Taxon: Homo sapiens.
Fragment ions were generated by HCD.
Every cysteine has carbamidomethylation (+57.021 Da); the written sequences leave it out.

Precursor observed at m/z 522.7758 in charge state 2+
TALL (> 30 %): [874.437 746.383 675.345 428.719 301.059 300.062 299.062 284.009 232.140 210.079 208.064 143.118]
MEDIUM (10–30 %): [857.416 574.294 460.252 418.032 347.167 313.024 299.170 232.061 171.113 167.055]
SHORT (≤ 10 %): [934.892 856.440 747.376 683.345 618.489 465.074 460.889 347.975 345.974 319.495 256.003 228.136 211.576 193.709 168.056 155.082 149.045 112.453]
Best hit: AVQATNLDGR [near certain]
Elemental formula: C42H73N15O16
Error: +1.0 ppm
Explained intensity: 49%
Protein: Zona pellucida-like domain-containing protein 1 (ZPLD1, Q8TCW7)
Protein's organism: Homo sapiens
Stretches of unproven order: A1-V2, G9-R10
Assignments: 143.118 (a2); 171.113 (b2); 228.136 (int. VQ); 232.140 (y2); 299.170 (b3); 347.167 (y3); 428.719 (y8-H2O++); 460.252 (y4); 574.294 (y5); 675.345 (y6); 746.383 (y7); 857.416 (y8-NH3); 874.437 (y8)